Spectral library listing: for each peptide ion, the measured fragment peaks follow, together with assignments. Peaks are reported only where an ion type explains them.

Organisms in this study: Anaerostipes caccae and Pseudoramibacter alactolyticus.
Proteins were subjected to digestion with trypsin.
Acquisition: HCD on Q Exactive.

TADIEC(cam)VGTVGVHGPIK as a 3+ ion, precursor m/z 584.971
129.103 385 y1-H2O
130.086 127 y1-NH3
145.097 875 a2
147.112 231 y1
155.081 96 b2-H2O
173.092 503 b2
173.128 247 internal-TV-CO
183.113 134 internal-TV-H2O
201.123 504 internal-TV
229.118 206 internal-DI
272.070 90 internal-EC(cam)-H2O
276.168 104 y5 2+
288.119 586 b3
290.081 257 internal-EC(cam)
354.215 96 y7 2+
358.162 102 internal-DIE
414.273 276 y4
518.196 93 internal-DIEC(cam)
551.338 320 y5
612.335 106 y12 2+
612.835 141 y12 2+ iso1
667.851 152 y13-H2O 2+
707.419 599 y7
806.491 256 y8
907.538 210 y9
946.549 179 y10-H2O
964.560 999 y10
1063.626 258 y11
1223.676 121 y12
P(correct): 0.99

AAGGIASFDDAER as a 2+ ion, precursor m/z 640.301
112.087 26 imm(R-NH3)
115.087 158 a2
120.081 155 imm(F)
143.082 141 b2
143.118 102 internal-GI-CO
158.092 33 y1-NH3
159.077 46 internal-AS
171.114 59 internal-GI
175.119 163 y1
185.128 41 internal-IA
186.088 88 internal-AGG
200.103 63 b3
228.134 125 internal-GGI
229.130 81 a4
242.151 29 internal-GIA
257.125 392 b4
299.172 104 internal-AGGI
342.214 283 a5
370.208 123 b5
375.198 158 y3
490.230 123 y4
605.251 113 y5
752.319 193 y6
839.355 489 y7
910.390 999 y8
1023.473 114 y9
1080.484 56 y10
1137.518 138 y11
P(correct): 0.99